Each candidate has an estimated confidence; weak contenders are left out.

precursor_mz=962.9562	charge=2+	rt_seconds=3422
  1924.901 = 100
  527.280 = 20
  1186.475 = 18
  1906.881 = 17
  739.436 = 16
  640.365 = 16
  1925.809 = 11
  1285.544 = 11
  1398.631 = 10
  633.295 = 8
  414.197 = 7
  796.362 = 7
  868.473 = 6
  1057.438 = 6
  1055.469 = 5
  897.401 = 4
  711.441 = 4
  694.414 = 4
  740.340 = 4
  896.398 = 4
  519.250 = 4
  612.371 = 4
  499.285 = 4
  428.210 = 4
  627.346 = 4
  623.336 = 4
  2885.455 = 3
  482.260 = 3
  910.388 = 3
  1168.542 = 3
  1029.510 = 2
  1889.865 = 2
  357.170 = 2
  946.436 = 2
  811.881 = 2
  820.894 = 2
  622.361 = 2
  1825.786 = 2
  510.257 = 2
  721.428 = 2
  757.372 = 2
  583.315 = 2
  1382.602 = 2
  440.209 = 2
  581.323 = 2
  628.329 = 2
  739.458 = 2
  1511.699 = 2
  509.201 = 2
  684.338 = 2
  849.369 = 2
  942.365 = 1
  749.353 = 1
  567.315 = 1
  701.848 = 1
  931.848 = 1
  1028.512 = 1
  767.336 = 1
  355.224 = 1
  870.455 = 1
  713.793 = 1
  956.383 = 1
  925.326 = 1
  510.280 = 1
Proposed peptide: LGDQLLVEC[Carbamidomethyl]TYNTENR
Estimated confidence: 99%
Runners-up: nothing close
Molecular formula: C80H129N23O30S
Calculated mass: 1923.8996 Da
Backbone bonds with an ion: 9 of 15
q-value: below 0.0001
Order not shown by the fragments: L1-Q4, T13-R16
Assigned peaks: {"y4+": 519.250, "y5+ +N": 633.295, "y6+ +Y": 796.362, "y7+ +T": 897.401, "y8+ +C[Carbamidomethyl]": 1057.438, "y9+ +E": 1186.475, "y10+ +V": 1285.544, "y11+ +L": 1398.631, "y12+ +L": 1511.699, "b4+": 414.197, "b5+ +L": 527.280, "b6+ +L": 640.365, "b7+ +V": 739.436, "b8+ +E": 868.473, "b9+ +C[Carbamidomethyl]": 1028.512, "y13-NH3++": 811.881, "b5-NH3+": 510.257, "b6-H2O+": 622.361, "b6-NH3+": 623.336, "b7-H2O+": 721.428, "a5+": 499.285, "a6+": 612.371, "a7+": 711.441, "p+": 1924.901}

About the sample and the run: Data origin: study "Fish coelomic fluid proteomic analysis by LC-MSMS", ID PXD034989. Proteolytic enzyme: trypsin. The mass spectrometer used for acquisition was timsTOF Pro.